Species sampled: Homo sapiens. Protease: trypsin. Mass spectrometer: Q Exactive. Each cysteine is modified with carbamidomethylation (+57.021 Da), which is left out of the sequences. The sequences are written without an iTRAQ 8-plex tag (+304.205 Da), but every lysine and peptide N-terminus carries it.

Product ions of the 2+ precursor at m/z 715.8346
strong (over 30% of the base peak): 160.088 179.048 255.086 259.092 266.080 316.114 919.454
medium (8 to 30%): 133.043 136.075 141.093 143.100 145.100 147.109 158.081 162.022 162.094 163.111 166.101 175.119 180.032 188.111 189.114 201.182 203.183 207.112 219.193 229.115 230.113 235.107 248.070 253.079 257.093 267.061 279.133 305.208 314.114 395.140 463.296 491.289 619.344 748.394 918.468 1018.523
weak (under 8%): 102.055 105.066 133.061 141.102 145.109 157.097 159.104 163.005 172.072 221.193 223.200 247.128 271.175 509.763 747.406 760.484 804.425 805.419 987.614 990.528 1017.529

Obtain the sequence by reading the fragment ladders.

Precursor m/z 715.8346, charge 2+, neutral mass 1429.655 Da.

Beginning at a proton (1.007), read the b ions from the N-terminus:
b1 491.289: +490.282 = W with the terminal +304.21
b2 619.344: +128.055 = Q
b3 748.394: +129.050 = E
b4 805.419: +57.025 = G
b5 919.454: +114.035 = N
b6 1018.523: +99.069 = V
The gap from the last b ion to the whole peptide (MH+, less water) is 394.13, which corresponds to a stretch of undetermined residues

From these steps alone: WQEGNV<394.13>.

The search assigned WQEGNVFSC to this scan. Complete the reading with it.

- FSC[+57.0215]: calculated 394.131, observed 394.13
The whole peptide comes to 1429.660 Da, against 1429.655 measured.

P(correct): 99%
Fragment ions: 102.055 (E immonium); 133.043 (C(cam) immonium); 179.048 (y1+); 248.070 (y2-H2O+); 266.080 (y2+); 395.140 (y3-H2O+); 463.296 (a1+); 491.289 (b1+); 619.344 (b2+); 748.394 (b3+); 805.419 (b4+); 919.454 (b5+); 990.528 (a6+); 1018.523 (b6+)